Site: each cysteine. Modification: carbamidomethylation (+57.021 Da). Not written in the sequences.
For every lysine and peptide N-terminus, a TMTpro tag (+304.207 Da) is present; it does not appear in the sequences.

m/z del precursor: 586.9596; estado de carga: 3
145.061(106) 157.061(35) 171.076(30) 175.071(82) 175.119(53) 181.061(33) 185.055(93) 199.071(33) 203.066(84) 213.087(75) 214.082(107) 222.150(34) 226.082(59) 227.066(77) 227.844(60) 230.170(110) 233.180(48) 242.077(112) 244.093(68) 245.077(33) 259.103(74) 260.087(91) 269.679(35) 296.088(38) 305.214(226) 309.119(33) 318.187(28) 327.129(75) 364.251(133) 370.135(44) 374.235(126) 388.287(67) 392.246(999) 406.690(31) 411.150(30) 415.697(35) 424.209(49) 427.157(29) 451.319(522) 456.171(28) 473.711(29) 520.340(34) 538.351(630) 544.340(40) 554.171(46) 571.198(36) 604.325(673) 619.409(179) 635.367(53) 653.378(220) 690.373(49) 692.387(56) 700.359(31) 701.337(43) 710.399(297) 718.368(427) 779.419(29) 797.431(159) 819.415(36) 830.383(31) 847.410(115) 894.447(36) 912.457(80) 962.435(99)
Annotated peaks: internal-SG 145.061, internal-DS-28 175.071, internal-DS-18 185.055, internal-DS 203.066, internal-PD 213.087, internal-NE-18 226.082, internal-ED-18 227.066, internal-DSG-18 242.077, internal-NE 244.093, internal-ED 245.077, internal-DSG 260.087, y2^2 269.679, tag ion 305.214, y3-18^2 318.187, internal-PDN 327.129, a1 364.251, b1 392.246, y1 451.319, internal-PDNE 456.171, y2-18 520.340, y2 538.351, internal-PDNED 571.198, b3 604.325, y3-18 635.367, y3 653.378, a4 690.373, y4-18 692.387, b4-18 700.359, b4-17 701.337, y4 710.399, b4 718.368, y5-18 779.419, y5 797.431, a5 819.415, b5-17 830.383, b5 847.410, y6-18 894.447, y6 912.457, b6 962.435
Call: SPDNEDSGDSK, confident
Elemental formula: C59[13C]14H117N15[15N]4O30
Explained intensity: 81%
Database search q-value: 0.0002
Residues whose order the peaks leave open: P2-D3

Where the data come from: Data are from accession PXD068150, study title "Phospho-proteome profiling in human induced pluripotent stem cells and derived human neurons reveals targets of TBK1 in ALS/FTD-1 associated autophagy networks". Species of origin: Homo sapiens. The digest was prepared with trypsin. Precursors were fragmented using HCD.